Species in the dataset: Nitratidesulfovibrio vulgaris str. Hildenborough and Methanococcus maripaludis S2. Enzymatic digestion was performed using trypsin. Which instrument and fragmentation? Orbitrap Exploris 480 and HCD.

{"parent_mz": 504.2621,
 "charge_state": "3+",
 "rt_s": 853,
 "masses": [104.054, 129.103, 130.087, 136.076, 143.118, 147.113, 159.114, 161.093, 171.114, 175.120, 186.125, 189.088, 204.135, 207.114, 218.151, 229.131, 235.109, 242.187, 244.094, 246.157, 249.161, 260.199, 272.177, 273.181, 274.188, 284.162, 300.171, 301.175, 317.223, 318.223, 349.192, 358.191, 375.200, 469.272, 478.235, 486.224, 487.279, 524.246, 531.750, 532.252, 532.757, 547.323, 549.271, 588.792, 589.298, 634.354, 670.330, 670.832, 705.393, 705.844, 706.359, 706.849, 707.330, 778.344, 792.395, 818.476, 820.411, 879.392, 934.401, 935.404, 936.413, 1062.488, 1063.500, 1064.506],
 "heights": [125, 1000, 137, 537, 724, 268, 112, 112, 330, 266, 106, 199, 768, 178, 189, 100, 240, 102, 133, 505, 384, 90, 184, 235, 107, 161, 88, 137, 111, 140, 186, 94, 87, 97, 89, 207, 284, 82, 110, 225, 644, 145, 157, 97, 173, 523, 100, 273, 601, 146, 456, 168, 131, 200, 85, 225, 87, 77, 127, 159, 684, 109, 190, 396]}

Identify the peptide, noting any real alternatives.
VAYIKGTNDAEMAK
Reliability: firm
Runners-up: nothing close

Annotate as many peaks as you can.
104.054,imm. M
129.103,y1-H2O
130.087,y1-NH3
136.076,imm. Y
143.118,a2
147.113,y1
171.114,b2
218.151,y2
349.192,y3
478.235,y4
524.246,y10-NH3++
532.757,y10++
549.271,y5
589.298,y11++
670.832,y12++
778.344,y7
879.392,y8
936.413,y9
1064.506,y10

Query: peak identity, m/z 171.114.
Ion: b2. m/z: 171.114. Corresponds to the first 2 residues (VA), charge 1+.